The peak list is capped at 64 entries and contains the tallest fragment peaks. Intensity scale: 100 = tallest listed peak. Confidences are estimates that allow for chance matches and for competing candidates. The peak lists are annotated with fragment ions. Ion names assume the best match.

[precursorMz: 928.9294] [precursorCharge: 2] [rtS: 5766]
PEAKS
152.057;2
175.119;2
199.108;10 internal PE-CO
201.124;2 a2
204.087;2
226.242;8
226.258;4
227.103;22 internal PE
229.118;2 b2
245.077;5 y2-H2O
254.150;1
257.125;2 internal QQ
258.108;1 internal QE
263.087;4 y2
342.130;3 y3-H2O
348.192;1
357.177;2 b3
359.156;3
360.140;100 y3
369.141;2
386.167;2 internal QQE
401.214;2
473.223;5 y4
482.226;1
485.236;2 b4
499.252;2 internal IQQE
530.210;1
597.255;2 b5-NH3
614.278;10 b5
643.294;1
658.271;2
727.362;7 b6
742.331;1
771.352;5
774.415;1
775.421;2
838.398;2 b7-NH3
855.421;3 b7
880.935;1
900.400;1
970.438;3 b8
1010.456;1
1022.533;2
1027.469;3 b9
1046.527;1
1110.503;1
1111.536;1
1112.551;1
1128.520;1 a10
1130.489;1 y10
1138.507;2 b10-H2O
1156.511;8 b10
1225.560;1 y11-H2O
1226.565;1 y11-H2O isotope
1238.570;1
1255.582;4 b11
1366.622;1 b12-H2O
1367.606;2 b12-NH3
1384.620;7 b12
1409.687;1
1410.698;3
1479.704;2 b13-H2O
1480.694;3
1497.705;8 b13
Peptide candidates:
* DIQQEIQDGEVEIPEN(+0.98) 0.99
Modifications: deamidation on N16
Formula: C77H121N19O34
Monoisotopic mass: 1855.8323 Da
Mass error: +6.4 ppm
Intensity explained: 80%
Cleavages seen: 13 of 15
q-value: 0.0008
Protein match: Large ribosomal subunit protein uL11z (RPL12A, P50883)
Residues: 151-166
Organism: Arabidopsis thaliana
Precursor neutral mass: 1855.844 Da
Stretches of unproven order: D1-I2, E15-N16

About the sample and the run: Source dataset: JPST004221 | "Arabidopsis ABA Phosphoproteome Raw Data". Sampled organism(s): Arabidopsis thaliana. Digestion of the proteins employed trypsin. The peptide ions were fragmented by HCD; the mass spectrometer was Q Exactive.